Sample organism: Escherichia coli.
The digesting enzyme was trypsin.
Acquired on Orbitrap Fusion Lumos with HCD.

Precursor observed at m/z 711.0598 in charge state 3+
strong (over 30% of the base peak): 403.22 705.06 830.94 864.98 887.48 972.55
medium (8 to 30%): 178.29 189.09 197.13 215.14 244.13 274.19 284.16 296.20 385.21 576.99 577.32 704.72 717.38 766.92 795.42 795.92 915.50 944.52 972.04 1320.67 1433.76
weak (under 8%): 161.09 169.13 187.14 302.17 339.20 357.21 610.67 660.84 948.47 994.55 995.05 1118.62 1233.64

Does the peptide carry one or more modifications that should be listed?
The answer is yes: deamidation on N10.

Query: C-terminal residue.
The residue is lysine (K).

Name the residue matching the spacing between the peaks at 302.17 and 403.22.
The step is 101.05; threonine (T) has residue mass 101.05 and matches it.

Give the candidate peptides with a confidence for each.
* STLTPVVISN[+0.9840]MDEIKELIK (very high)

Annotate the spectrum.
864.98: y15^2, 705.06: precursor-H2O^3, 403.22: b4, 972.55: y17^2+i, 915.50: y16^2, 284.16: b3-H2O, 972.04: y17^2, 1320.67: y11, 296.20: internal PVV, 189.09: b2, 766.92: y13^2, 197.13: internal PV, 215.14: internal TL, 385.21: b4-H2O, 717.38: y12^2, 1433.76: y12, 610.67: y16^3, 187.14: y3^2, 1233.64: y10, 169.13: internal PV-CO, 161.09: a2, 302.17: b3, 1118.62: y9, 660.84: y11^2